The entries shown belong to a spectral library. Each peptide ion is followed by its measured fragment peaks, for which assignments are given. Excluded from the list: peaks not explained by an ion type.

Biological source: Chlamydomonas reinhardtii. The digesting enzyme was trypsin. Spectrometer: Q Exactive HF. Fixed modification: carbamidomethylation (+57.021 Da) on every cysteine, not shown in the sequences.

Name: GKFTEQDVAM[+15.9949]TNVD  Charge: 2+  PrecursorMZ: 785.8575
169.10 [5] b2-NH3, 186.12 [11] b2, 233.11 [7] y2, 315.18 [7] b3-H2O, 333.19 [3] b3
343.16 [4] QDV internal, 434.24 [6] b4, 474.19 [6] TEQD internal, 563.28 [16] b5, 674.31 [25] b6-NH3
691.35 [10] b6, 806.37 [47] b7, 887.44 [19] b8-H2O, 905.44 [59] b8, 976.47 [100] b9
1059.51 [36] b10-CH4SO, 1105.49 [19] b10-H2O, 1123.52 [28] b10
Estimated probability: 0.99

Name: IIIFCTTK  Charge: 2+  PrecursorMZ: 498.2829
120.08 [13] imm F, 129.10 [12] y1-H2O, 130.09 [4] y1-NH3, 147.11 [7] y1, 199.18 [22] a2
227.17 [10] b2, 248.16 [3] y2, 349.21 [10] y3, 491.22 [6] y4-H2O, 509.24 [25] y4
656.30 [60] y5, 748.40 [59] b6, 769.39 [100] y6
Estimated probability: 0.99

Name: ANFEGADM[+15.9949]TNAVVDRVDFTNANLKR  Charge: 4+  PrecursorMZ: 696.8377
175.12 [7] y1, 186.09 [5] b2, 360.19 [26] y9^3, 732.37 [8] y19^3, 816.47 [6] y7
907.97 [9] y16-NH3^2, 963.54 [13] y8, 1333.74 [15] y11, 1448.76 [16] y12, 1547.83 [67] y13
1646.90 [59] y14, 1717.92 [57] y15, 1831.97 [100] y16, 1915.99 [29] y17-NH3, 1933.02 [90] y17
2016.06 [21] y18-CH4SO
Estimated probability: 0.99

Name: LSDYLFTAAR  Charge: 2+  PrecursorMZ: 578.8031
120.08 [6] imm F, 136.08 [10] imm Y, 145.10 [1] TA-CO internal, 158.09 [3] y1-NH3, 173.09 [2] TA internal
173.13 [7] a2, 175.12 [12] y1, 201.12 [5] b2, 251.10 [5] DY-CO internal, 261.16 [7] LF internal
279.10 [5] DY internal, 298.14 [6] b3-H2O, 316.15 [11] b3, 391.20 [10] FTAA internal, 418.24 [11] y4
565.31 [75] y5, 678.39 [72] y6, 841.45 [51] y7, 956.48 [54] y8, 1043.51 [100] y9
Estimated probability: 0.99